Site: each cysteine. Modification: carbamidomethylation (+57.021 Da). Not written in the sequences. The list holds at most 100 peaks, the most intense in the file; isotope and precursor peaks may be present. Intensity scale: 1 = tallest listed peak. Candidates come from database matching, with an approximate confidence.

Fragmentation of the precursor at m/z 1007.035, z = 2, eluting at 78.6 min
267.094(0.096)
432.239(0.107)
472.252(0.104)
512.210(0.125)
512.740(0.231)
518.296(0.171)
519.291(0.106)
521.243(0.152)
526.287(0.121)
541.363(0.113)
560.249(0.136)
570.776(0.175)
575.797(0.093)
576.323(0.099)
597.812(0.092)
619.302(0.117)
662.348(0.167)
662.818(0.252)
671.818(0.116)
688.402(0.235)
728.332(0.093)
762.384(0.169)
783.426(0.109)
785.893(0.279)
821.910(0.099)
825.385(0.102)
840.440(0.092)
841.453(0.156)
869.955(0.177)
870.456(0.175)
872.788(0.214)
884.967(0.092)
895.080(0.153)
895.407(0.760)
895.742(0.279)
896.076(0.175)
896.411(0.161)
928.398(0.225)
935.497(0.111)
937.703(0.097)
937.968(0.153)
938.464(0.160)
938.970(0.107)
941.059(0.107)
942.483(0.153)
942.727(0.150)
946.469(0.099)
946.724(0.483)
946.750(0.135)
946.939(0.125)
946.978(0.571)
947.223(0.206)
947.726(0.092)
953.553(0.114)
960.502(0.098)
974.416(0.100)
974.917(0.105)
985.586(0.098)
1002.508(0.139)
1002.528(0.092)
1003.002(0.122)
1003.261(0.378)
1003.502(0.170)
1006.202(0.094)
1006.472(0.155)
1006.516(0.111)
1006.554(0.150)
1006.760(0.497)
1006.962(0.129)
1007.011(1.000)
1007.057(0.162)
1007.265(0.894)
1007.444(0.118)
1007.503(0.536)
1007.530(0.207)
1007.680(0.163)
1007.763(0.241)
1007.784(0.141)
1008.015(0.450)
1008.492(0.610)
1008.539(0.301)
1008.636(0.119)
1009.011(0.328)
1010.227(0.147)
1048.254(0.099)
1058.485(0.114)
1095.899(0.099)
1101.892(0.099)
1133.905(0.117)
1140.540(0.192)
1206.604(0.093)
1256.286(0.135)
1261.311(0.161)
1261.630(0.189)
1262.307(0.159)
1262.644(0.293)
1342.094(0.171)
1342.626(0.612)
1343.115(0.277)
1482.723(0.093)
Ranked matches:
1. GYLALGLTYSLQATDASLR (very likely, 90%)
Matched intensity: 4%
Bonds covered: 4 of 18
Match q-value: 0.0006
Protein's organism: Homo sapiens
Residues the ladder does not order: G1-L3, A4-L5, G6-L7, T8-A13, T14-R19
Peak labels:
518.296 → b5
662.348 → y6
688.402 → b7
840.440 → y16^2
1206.604 → y11-18

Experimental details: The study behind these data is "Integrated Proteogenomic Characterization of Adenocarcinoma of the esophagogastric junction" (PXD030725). The sample was prepared from Homo sapiens. The sample: material: esophagogastric junction tissue. The digesting enzyme was trypsin. Acquired on autoflex.